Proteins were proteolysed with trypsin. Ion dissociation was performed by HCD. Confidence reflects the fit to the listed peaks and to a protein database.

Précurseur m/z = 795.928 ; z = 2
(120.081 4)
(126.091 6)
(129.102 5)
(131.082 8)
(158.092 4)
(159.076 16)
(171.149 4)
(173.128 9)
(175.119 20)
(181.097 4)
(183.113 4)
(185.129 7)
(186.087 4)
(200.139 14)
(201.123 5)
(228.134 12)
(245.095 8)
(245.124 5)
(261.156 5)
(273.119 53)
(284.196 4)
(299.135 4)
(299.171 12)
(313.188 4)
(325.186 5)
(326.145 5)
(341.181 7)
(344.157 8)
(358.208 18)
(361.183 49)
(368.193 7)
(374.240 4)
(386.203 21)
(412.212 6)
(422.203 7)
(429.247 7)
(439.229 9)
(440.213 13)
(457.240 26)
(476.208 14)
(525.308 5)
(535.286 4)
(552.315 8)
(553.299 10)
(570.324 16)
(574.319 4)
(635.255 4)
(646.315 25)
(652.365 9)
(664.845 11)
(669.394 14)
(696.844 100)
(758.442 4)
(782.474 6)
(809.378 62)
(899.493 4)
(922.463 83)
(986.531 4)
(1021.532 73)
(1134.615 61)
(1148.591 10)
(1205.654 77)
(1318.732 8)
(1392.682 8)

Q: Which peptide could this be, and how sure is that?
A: SANIALVLYK(+42.01)DGER (confidence 90%)

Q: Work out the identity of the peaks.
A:
ion	m/z
Imm-K(ac)-NH3	126.091
a2	131.082
y1-NH3	158.092
b2	159.076
y1	175.119
internal-IA	185.129
internal-AN	186.087
internal-NI-CO	200.139
internal-NI	228.134
a3	245.124
b3	273.119
internal-ALV	284.196
internal-ANI	299.171
y3-NH3	344.157
a4	358.208
y3	361.183
b4-H2O	368.193
b4	386.203
a5	429.247
b5-H2O	439.229
b5-NH3	440.213
b5	457.240
y4	476.208
b6-H2O	552.315
b6-NH3	553.299
b6	570.324
y5	646.315
b7-NH3	652.365
b7	669.394
b8	782.474
y6	809.378
y7	922.463
y8	1021.532
y9	1134.615
y10	1205.654
y11	1318.732

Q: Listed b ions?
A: b2, b3, b4, b5, b6, b7 and b8.

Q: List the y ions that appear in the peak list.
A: y1, y3, y4, y5, y6, y7, y8, y9, y10 and y11.